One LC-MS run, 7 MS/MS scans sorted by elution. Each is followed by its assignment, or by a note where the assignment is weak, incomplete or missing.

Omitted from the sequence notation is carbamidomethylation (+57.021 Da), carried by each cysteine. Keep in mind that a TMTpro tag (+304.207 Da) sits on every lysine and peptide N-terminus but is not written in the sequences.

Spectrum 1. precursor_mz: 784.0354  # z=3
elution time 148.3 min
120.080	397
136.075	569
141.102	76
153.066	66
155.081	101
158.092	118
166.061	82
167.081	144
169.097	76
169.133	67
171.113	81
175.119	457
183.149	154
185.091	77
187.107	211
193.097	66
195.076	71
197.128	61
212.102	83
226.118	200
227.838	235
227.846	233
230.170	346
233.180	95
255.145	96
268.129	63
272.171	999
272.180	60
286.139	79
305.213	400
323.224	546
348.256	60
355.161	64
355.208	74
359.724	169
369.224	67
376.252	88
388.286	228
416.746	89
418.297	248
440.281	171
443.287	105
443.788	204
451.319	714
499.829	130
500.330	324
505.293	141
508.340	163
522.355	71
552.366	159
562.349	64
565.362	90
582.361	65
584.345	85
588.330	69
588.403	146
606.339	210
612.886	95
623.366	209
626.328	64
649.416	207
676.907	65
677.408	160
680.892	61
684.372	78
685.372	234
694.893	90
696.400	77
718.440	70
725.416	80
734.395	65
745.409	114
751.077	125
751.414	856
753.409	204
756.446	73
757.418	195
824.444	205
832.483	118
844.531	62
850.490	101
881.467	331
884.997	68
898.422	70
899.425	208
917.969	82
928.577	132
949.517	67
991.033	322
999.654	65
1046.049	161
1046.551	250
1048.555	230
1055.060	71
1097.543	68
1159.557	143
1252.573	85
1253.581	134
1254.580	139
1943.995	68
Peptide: AETFAGYDCTNS[Phospho]PTK (very strong)
Precursor error: -0.1 ppm
Bond coverage: 10 of 14
Interpreted peaks: 451.319 = y1; 552.366 = y2; 649.416 = y3; 376.252 = b1; 505.293 = b2; 606.339 = b3; 753.409 = b4; 824.444 = b5; 881.467 = b6; 1159.557 = b8; 718.440 = y4-H3PO4; 359.724 = y4-H3PO4++; 832.483 = y5-H3PO4; 416.746 = y5-H3PO4++; 588.330 = b3-H2O; 348.256 = a1; 725.416 = a4; 120.080 = imm(F); 136.075 = imm(Y); 305.213 = cleaved tag

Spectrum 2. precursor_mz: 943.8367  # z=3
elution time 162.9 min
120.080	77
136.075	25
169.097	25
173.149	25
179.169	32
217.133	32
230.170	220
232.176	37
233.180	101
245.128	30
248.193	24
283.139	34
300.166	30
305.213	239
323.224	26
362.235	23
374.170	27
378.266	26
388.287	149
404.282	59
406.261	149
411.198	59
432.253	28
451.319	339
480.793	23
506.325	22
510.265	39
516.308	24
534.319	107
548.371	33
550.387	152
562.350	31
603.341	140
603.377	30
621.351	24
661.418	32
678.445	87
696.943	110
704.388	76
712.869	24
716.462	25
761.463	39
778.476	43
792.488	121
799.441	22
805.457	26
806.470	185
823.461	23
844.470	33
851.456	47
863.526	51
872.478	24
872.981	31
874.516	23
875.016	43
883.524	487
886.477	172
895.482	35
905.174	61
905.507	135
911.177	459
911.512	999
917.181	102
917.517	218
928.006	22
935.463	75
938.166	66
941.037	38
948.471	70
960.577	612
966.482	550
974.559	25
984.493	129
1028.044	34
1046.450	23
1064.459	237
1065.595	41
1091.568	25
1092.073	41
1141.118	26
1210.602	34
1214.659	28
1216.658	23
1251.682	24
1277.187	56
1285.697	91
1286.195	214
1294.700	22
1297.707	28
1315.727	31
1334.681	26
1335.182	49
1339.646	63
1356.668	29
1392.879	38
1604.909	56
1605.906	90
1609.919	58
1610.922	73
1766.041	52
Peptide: TQST[Phospho]FDPFEKPANQVK (moderate); TQS[Phospho]TFDPFEKPANQVK (very weak)
Too few site-determining ions to place the modification firmly.
Interpreted peaks (top candidate): 451.319 = y1; 550.387 = y2; 678.445 = y3; 792.488 = y4; 863.526 = y5; 960.577 = y6; 480.793 = y6++; 1392.879 = y7; 696.943 = y7++; 761.463 = y8++; 1766.041 = y10; 883.524 = y10++; 941.037 = y11++; 406.261 = b1; 534.319 = b2; 621.351 = b3; 1064.459 = b6; 935.463 = b10++; 661.418 = y3-NH3; 874.516 = y10-H2O++; 875.016 = y10-NH3++; 516.308 = b2-H2O; 603.341 = b3-H2O; 704.388 = b4-H3PO4; 851.456 = b5-H3PO4; 966.482 = b6-H3PO4; 1046.450 = b6-H2O; 1210.602 = b8-H3PO4; 1339.646 = b9-H3PO4; 886.477 = b10-H3PO4++; 1091.568 = b14-H3PO4++; 378.266 = a1; 506.325 = a2; 911.177 = p-H3PO4+++; 938.166 = p-NH3+++; 169.097 = int PA; 217.133 = int PF-CO; 245.128 = int PF; 283.139 = int PAN; 374.170 = int PFE; 411.198 = int PANQ; 510.265 = int PANQV; 562.350 = int EK; 806.470 = int PFEK; 974.559 = int PFEKPA; 120.080 = imm(F); 305.213 = cleaved tag; 911.512 = p-H3PO4+++ 13C; 1092.073 = b14-H3PO4++ 13C

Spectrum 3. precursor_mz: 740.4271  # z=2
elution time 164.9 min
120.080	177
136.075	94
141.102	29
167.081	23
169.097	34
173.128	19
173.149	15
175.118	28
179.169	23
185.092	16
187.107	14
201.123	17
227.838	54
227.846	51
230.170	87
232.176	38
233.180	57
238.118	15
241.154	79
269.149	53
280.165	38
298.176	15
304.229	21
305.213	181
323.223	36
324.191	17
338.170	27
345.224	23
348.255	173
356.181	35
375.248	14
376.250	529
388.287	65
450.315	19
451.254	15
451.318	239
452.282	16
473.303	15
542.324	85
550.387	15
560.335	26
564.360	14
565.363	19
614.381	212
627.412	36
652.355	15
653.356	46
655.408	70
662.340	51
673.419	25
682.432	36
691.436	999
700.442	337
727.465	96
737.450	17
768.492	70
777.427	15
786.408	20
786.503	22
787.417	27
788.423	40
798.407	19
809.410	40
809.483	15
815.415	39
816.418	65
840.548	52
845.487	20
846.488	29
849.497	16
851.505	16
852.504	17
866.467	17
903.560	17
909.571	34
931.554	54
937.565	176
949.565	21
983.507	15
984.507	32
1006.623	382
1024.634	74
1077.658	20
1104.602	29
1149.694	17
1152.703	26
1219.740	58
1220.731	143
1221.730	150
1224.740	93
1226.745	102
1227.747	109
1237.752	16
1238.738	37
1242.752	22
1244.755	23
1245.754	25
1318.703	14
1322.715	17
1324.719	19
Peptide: APS[Phospho]LLYK (very strong)
Precursor error: +0.1 ppm
Bond coverage: 6 of 6
Interpreted peaks: 451.318 = y1; 614.381 = y2; 727.465 = y3; 840.548 = y4; 1104.602 = y6; 376.250 = b1; 473.303 = b2; 866.467 = b5; 909.571 = y5-H3PO4; 1006.623 = y6-H3PO4; 542.324 = b3-H3PO4; 655.408 = b4-H3PO4; 768.492 = b5-H3PO4; 931.554 = b6-H3PO4; 348.255 = a1; 691.436 = p-H3PO4++; 136.075 = imm(Y); 305.213 = cleaved tag

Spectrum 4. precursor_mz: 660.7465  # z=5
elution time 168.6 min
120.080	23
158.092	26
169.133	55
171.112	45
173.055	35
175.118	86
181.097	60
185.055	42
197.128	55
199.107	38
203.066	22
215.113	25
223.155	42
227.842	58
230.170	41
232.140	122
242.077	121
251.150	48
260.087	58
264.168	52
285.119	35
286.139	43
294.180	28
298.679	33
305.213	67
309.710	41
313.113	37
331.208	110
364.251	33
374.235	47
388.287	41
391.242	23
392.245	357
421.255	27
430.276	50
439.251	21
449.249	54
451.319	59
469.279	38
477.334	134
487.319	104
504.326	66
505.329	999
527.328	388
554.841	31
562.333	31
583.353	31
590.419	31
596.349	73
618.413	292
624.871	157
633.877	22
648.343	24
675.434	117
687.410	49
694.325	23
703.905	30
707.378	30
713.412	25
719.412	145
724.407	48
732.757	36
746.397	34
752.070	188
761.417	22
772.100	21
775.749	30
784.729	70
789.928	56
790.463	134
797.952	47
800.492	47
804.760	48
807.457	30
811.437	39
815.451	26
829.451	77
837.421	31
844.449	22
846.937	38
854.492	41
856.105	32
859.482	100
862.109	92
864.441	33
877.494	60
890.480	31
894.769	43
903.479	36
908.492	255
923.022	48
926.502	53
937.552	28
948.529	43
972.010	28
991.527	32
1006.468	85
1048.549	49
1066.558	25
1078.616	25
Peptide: SLLGDSAPTLHLNKGT[Phospho]PSQS[Phospho]PVVGR (very strong)
Precursor error: -0.4 ppm
Bond coverage: 14 of 24
Interpreted peaks: 175.118 = y1; 232.140 = y2; 331.208 = y3; 430.276 = y4; 527.328 = y5; 264.168 = y5++; 694.325 = y6; 1006.468 = y9; 784.729 = y18+++; 837.421 = y20+++; 894.769 = y22+++; 392.245 = b1; 505.329 = b2; 618.413 = b3; 675.434 = b4; 790.463 = b5; 877.494 = b6; 948.529 = b7; 158.092 = y1-NH3; 215.113 = y2-NH3; 596.349 = y6-H3PO4; 298.679 = y6-H3PO4++; 724.407 = y7-H3PO4; 811.437 = y8-H3PO4; 908.492 = y9-H3PO4; 846.937 = y13-H3PO4++; 903.479 = y14-H3PO4++; 972.010 = y15-H3PO4++; 487.319 = b2-H2O; 859.482 = b6-H2O; 364.251 = a1; 477.334 = a2; 590.419 = a3; 169.133 = int PV-CO; 171.112 = int LG; 173.055 = int GD; 181.097 = int PT-H2O; 185.055 = int DS-H2O; 197.128 = int PV; 199.107 = int PT; 203.066 = int DS; 223.155 = int LH-CO; 242.077 = int GDS-H2O; 251.150 = int LH; 260.087 = int GDS; 286.139 = int LGD; 449.249 = int PTLH; 562.333 = int PTLHL; 305.213 = cleaved tag

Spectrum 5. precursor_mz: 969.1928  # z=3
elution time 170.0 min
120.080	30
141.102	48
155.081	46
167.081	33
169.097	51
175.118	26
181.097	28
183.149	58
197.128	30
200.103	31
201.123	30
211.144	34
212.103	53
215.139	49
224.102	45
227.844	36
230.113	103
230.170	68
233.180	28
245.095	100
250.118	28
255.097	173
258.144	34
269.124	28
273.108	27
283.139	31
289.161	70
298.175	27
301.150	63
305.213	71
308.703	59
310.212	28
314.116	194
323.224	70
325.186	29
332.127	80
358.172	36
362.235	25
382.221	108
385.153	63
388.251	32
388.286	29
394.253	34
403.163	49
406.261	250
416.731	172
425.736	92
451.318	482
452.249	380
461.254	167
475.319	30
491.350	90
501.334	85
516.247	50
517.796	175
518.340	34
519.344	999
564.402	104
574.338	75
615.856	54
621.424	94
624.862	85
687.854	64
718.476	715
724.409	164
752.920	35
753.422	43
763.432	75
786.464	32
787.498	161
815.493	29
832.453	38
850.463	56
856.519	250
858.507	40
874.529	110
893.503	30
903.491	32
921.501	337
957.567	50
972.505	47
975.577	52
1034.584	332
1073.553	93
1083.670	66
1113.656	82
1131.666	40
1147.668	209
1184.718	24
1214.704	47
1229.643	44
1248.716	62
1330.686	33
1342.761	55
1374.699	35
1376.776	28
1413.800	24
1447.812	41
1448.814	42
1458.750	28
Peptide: TIPM[Oxidation]SAIITQAGATGVTSS[Phospho]PGIK (very strong)
Precursor error: +1.3 ppm
Bond coverage: 18 of 22
Interpreted peaks: 451.318 = y1; 564.402 = y2; 621.424 = y3; 718.476 = y4; 972.505 = y6; 1073.553 = y7; 1229.643 = y9; 1330.686 = y10; 1458.750 = y12; 406.261 = b1; 519.344 = b2; 763.432 = b4; 850.463 = b5; 921.501 = b6; 1034.584 = b7; 1147.668 = b8; 1248.716 = b9; 1376.776 = b10; 1447.812 = b11; 787.498 = y5-H3PO4; 394.253 = y5-H3PO4++; 874.529 = y6-H3PO4; 975.577 = y7-H3PO4; 1131.666 = y9-H3PO4; 501.334 = b2-H2O; 786.464 = b5-CH4SO; 832.453 = b5-H2O; 903.491 = b6-H2O; 1083.670 = b8-CH4SO; 1184.718 = b9-CH4SO; 491.350 = a2; 893.503 = a6; 155.081 = int PG; 183.149 = int IP-CO; 197.128 = int IT-H2O; 200.103 = int QA; 201.123 = int VT; 211.144 = int IP; 212.103 = int TQ-H2O; 215.139 = int IT; 230.113 = int TQ; 245.095 = int PM[Oxidation]; 258.144 = int TGV; 283.139 = int TQA-H2O; 301.150 = int TQA; 314.116 = int PM[Oxidation]S-H2O; 332.127 = int PM[Oxidation]S; 358.172 = int TQAG; 403.163 = int PM[Oxidation]SA; 516.247 = int PM[Oxidation]SAI; 305.213 = cleaved tag; 1448.814 = b11 13C

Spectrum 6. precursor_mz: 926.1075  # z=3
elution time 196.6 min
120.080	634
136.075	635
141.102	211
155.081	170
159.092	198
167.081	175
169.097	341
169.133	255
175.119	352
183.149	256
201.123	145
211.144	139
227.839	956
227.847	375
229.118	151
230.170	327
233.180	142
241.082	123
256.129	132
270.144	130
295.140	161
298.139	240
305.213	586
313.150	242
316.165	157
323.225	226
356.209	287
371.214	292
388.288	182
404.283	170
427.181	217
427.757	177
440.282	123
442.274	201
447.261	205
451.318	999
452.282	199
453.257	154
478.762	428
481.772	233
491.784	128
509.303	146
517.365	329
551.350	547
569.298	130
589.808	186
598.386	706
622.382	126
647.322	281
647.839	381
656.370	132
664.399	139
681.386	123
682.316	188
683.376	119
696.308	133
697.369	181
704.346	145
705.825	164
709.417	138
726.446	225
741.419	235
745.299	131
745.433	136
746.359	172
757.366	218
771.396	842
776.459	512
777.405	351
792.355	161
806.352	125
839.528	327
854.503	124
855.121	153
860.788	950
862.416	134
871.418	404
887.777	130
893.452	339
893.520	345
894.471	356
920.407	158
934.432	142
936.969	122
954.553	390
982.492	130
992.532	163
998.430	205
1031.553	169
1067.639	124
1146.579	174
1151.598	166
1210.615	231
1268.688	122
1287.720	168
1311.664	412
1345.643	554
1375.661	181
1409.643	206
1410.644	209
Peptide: YSRLS[Phospho]S[Phospho]TDDGYIDLQFK (weak); YSRLS[Phospho]ST[Phospho]DDGYIDLQFK (very weak)
Too few site-determining ions to place the modification firmly.
Interpreted peaks (top candidate): 451.318 = y1; 598.386 = y2; 726.446 = y3; 839.528 = y4; 954.553 = y5; 1067.639 = y6; 1287.720 = y8; 356.209 = b3++; 745.299 = b9++; 709.417 = y3-NH3; 893.520 = b5-H3PO4; 447.261 = b5-H3PO4++; 696.308 = b9-H3PO4++; 806.352 = b11-H3PO4++; 920.407 = b13-H3PO4++; 440.282 = a1; 893.452 = p-H3PO4+++; 120.080 = imm(F); 136.075 = imm(Y); 305.213 = cleaved tag

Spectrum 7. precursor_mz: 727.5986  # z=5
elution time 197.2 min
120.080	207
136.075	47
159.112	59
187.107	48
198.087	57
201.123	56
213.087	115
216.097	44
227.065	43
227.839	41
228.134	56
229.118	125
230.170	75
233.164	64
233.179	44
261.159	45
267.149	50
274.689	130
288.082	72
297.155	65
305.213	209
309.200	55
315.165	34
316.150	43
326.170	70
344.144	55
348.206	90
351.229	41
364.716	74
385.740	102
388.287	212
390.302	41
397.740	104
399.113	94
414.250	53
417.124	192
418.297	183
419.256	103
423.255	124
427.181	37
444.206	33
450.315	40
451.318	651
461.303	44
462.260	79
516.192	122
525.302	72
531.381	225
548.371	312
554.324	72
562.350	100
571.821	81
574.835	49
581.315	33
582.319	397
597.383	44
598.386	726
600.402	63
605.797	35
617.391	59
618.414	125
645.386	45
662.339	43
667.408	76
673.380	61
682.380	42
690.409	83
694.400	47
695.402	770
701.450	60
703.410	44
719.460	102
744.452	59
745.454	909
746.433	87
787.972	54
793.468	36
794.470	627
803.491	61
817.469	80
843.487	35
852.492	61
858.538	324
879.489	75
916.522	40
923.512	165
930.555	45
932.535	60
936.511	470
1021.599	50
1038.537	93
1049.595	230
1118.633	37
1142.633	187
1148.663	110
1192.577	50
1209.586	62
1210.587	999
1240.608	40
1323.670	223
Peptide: LLSTCGLVQSVELQEKPDLAES[Phospho]PK (very strong)
Precursor error: +0.2 ppm
Bond coverage: 11 of 23
Interpreted peaks: 451.318 = y1; 548.371 = y2; 274.689 = y2++; 1240.608 = y8; 418.297 = b1; 531.381 = b2; 618.414 = b3; 719.460 = b4; 879.489 = b5; 936.511 = b6; 1049.595 = b7; 1148.663 = b8; 617.391 = y3-H3PO4; 309.200 = y3-H3PO4++; 746.433 = y4-H3PO4; 817.469 = y5-H3PO4; 930.555 = y6-H3PO4; 1142.633 = y8-H3PO4; 571.821 = y8-H3PO4++; 787.972 = y9-H3PO4++; 852.492 = y10-H3PO4++; 916.522 = y11-H3PO4++; 600.402 = b3-H2O; 701.450 = b4-H2O; 390.302 = a1; 1021.599 = a7; 297.155 = int VQS-H2O; 315.165 = int VQS; 316.150 = int SVE; 326.170 = int PDL; 444.206 = int QSVE; 645.386 = int KPD; 690.409 = int QEK; 803.491 = int LQEK; 305.213 = cleaved tag
Probable second peptide in the scan: NYIVEDGDIIFFK (3+), giving 582.319 = b2; 598.386 = y2; 695.402 = b3; 745.454 = y3; 794.470 = b4; 858.538 = y4; 923.512 = b5; 1038.537 = b6; 1210.587 = b8; 1323.670 = b9

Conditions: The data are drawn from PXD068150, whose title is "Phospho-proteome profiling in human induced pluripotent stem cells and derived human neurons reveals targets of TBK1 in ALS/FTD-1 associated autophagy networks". Sample source (organism): Homo sapiens. The study identifies TBK1 phosphorylation targets linked to ALS/FTD by comparing isogenic induced pluripotent stem cell lines with different TBK1 genotypes, both as proliferating stem cells and as induced excitatory neurons. Samples were multiplexed with TMTpro 18-plex labels and analysed by phosphoproteomics normalised to protein abundance. Protease: trypsin. The technique used to fragment the peptides was HCD.